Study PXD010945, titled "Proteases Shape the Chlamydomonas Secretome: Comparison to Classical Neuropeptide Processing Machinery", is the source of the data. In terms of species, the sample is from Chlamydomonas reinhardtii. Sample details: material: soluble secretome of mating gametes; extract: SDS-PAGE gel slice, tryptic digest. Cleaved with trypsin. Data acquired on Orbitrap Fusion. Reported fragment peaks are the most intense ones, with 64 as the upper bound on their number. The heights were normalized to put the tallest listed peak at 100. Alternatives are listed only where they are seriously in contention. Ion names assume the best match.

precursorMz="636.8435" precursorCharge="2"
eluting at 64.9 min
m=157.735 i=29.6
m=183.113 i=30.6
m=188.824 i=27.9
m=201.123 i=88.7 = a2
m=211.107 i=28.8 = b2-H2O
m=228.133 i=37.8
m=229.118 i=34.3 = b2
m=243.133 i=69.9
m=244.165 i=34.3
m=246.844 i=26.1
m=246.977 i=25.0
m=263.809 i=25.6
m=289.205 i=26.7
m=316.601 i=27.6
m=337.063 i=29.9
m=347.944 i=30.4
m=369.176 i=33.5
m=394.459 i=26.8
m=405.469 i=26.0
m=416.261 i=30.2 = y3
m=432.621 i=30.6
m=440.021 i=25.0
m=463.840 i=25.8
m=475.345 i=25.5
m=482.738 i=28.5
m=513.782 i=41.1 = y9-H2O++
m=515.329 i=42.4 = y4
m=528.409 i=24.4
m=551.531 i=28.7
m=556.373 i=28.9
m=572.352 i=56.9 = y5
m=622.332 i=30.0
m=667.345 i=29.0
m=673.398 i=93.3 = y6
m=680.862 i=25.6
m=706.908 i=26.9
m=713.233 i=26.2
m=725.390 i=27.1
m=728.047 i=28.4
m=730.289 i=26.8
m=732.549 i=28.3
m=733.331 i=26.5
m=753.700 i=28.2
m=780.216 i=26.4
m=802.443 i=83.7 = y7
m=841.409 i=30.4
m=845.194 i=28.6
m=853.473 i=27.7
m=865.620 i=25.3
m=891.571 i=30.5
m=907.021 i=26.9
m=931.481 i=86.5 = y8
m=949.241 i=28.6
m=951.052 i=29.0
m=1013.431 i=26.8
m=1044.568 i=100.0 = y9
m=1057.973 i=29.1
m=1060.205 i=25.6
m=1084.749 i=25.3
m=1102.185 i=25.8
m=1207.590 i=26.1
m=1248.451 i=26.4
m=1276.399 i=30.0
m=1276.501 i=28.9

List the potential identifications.
EVLEETGVQIR
Confidence: very high, 99%